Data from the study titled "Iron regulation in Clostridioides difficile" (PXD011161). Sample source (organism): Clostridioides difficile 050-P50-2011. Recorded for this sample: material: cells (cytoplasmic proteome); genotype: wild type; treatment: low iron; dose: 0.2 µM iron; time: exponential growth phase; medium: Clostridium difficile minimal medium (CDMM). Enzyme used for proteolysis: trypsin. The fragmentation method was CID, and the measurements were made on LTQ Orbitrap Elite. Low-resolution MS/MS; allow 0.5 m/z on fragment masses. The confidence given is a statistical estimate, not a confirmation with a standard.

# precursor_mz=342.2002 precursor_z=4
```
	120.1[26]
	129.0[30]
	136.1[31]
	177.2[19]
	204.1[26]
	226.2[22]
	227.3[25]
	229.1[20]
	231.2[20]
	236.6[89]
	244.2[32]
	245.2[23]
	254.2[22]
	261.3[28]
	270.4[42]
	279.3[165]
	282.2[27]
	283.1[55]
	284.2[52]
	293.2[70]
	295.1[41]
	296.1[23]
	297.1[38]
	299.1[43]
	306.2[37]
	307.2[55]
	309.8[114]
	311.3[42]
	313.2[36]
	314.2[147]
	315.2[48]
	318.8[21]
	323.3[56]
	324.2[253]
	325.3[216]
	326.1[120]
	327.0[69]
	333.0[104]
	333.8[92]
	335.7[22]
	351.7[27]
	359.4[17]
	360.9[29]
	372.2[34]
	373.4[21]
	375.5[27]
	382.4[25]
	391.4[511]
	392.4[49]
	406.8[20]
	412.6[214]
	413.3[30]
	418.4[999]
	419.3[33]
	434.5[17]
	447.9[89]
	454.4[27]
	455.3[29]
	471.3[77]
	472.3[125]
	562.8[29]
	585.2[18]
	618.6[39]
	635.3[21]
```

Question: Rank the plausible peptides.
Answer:
1. IKDDLYFVKPK, probability 99%

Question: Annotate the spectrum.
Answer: 244.2 y2 | 372.2 y3 | 471.3 y4 | 309.8 y5(2+) | 391.4 y6(2+) | 447.9 y7(2+) | 418.4 y10(3+) | 472.3 b4 | 236.6 b4(2+) or y4(2+) | 120.1 imm F | 136.1 imm Y

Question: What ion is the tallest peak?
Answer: m/z 418.4 = y10(3+); the last 10 residues (KDDLYFVKPK), charge 3+.